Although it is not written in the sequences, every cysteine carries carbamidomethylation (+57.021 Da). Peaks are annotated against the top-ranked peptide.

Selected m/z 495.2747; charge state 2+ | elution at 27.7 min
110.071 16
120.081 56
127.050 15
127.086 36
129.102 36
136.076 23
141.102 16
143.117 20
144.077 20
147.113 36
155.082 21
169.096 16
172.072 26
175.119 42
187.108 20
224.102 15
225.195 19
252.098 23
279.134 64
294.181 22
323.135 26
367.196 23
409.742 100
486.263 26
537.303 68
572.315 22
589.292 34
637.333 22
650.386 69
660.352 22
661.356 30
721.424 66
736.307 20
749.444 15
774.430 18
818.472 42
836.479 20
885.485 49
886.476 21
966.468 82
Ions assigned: 147.113 (y1), 294.181 (y2), 537.303 (y5), 650.386 (y6), 721.424 (y7), 818.472 (y8), 409.742 (y8^2), 172.072 (b2), 129.102 (y1-H2O), 252.098 (b3-NH3), 323.135 (b4-NH3), 144.077 (a2), 127.086 (int. GP-CO), 141.102 (int. PA-CO), 155.082 (int. GP), 169.096 (int. PA), 120.081 (Imm-F)
Candidate peptides:
1. NGPALTAAFK - 99%
PTMs: none
Elemental formula: C45H72N12O13
Calculated monoisotopic mass: 988.5342 Da
Error: +0.7 ppm
Source protein: Drebrin-like b (dbnlb, A0A8D2ZZA2)
Organism: Scophthalmus maximus
Order not fixed by the main ion series: N1-G2, T6-A8

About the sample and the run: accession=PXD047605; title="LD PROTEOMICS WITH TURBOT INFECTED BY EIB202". The sample under study is from Scophthalmus maximus. Recorded for this sample: material: liver lipid droplets; time: 48 hours post-injection; treatment: PBS injection (control). The protein sample was treated with trypsin for digestion. Recorded with HCD fragmentation (instrument: Q Exactive HF).